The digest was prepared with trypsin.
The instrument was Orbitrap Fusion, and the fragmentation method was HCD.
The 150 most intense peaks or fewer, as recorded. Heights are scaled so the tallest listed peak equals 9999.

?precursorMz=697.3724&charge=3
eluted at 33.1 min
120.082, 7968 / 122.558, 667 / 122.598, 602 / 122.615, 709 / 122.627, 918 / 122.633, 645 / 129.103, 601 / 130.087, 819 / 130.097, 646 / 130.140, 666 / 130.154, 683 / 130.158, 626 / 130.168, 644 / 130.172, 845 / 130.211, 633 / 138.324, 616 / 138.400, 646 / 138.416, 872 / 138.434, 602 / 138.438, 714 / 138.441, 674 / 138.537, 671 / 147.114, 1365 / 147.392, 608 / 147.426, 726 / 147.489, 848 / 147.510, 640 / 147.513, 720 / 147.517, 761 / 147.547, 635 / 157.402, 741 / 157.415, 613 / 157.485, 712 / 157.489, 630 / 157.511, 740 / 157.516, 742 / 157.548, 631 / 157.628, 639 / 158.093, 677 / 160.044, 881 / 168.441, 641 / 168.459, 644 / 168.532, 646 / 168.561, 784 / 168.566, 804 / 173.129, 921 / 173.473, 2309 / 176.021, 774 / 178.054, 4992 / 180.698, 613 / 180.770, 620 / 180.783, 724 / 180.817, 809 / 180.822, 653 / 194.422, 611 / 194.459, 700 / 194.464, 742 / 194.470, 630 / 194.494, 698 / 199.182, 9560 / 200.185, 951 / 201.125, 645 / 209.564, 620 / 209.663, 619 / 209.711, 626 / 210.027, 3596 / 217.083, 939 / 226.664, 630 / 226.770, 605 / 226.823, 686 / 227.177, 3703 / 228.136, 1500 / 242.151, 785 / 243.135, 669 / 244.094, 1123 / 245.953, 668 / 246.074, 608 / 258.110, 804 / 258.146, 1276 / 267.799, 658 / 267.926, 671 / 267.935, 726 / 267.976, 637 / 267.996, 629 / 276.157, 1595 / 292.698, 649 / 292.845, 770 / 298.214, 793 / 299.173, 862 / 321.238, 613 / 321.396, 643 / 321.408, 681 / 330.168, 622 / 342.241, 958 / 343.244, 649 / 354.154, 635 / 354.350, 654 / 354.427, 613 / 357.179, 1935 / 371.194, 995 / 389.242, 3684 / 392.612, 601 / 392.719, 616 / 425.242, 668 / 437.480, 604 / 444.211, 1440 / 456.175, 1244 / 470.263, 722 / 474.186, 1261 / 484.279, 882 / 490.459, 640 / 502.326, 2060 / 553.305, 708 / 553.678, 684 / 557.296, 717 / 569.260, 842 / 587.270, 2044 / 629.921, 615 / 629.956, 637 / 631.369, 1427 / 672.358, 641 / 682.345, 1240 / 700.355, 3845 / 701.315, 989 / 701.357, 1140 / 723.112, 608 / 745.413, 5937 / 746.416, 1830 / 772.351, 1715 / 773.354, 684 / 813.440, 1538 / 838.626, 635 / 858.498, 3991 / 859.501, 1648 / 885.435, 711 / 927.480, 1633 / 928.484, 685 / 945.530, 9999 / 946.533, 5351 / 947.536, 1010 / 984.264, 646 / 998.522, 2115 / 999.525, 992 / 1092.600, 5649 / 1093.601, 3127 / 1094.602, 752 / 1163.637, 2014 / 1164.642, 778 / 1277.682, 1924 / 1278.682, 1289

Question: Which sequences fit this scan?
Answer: LIAGESEINAFSLNEILEK
Certainty: 99%

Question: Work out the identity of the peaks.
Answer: 120.082 imm F, 129.103 y1-H2O, 130.087 y1-NH3, 147.114 y1, 173.129 int. SL-CO, 199.182 a2, 200.185 a2+i, 201.125 int. SL, 217.083 int. ES, 227.177 b2, 228.136 int. IN, 242.151 int. IAG, 243.135 int. EI, 244.094 int. NE, 258.110 int. AGE, 258.146 y2-H2O, 276.157 y2, 298.214 b3, 299.173 int. INA, 330.168 int. SEI, 357.179 int. EIN, 371.194 int. IAGE, 389.242 y3, 444.211 int. SEIN, 470.263 int. LNEI, 484.279 b5, 502.326 y4, 553.305 b6-H2O, 631.369 y5, 672.358 a7, 682.345 b7-H2O, 700.355 b7, 701.357 b7+i, 745.413 y6, 746.416 y6+i, 813.440 b8, 858.498 y7, 859.501 y7+i, 927.480 b9, 928.484 b9+i, 945.530 y8, 946.533 y8+i, 947.536 y8+2i, 998.522 b10, 999.525 b10+i, 1092.600 y9, 1093.601 y9+i, 1094.602 y9+2i, 1163.637 y10, 1164.642 y10+i, 1277.682 y11, 1278.682 y11+i

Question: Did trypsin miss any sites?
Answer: None were missed.

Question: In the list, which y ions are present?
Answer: y1, y2, y3, y4, y5, y6, y7, y8, y9, y10 and y11.